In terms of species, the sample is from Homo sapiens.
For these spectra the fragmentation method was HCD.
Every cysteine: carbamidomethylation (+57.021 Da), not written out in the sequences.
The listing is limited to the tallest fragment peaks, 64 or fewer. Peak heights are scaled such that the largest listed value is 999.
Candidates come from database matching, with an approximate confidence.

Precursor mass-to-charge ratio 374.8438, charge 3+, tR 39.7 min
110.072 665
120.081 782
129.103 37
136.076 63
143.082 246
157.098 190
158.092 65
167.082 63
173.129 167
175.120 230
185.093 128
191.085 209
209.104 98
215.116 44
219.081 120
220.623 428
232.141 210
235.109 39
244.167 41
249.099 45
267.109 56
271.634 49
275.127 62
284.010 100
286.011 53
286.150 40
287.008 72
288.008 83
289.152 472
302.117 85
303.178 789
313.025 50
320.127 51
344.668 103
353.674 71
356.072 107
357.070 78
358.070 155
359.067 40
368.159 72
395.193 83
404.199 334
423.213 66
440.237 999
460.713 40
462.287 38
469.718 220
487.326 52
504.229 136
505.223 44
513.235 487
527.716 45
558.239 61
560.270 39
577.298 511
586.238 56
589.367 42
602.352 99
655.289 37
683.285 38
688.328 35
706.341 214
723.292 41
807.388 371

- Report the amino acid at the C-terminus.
  R, that is, arginine.

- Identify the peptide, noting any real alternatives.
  {"PSMTQ[Deamidated]HHAGR": "firm, 99%"}

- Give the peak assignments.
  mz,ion
110.072,Imm-H
157.098,a2
158.092,y1-17
167.082,b2-18
175.120,y1
185.093,b2
191.085,int. SM-28
209.104,int. HA
215.116,y2-17
219.081,int. SM
220.623,y4^2
232.141,y2
267.109,int. Q[Deamidated]H
275.127,int. HH
286.150,y3-17
289.152,y5^2
302.117,int. SMT-18
303.178,y3
320.127,int. SMT
353.674,y6^2
368.159,int. TQ[Deamidated]H
395.193,y7-18^2
404.199,y7^2
423.213,y4-17
440.237,y4
460.713,y8-18^2
469.718,y8^2
504.229,y9-18^2
513.235,y9^2
560.270,y5-17
577.298,y5
655.289,a6
683.285,b6
706.341,y6
807.388,y7

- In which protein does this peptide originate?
  Leukocyte immunoglobulin-like receptor subfamily A member 6 (LILRA6, Q6PI73), residues 86 to 95.

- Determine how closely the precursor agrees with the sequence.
  Theoretical m/z = 374.8418, thus error = +5.3 ppm.

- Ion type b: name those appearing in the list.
  b2 and b6.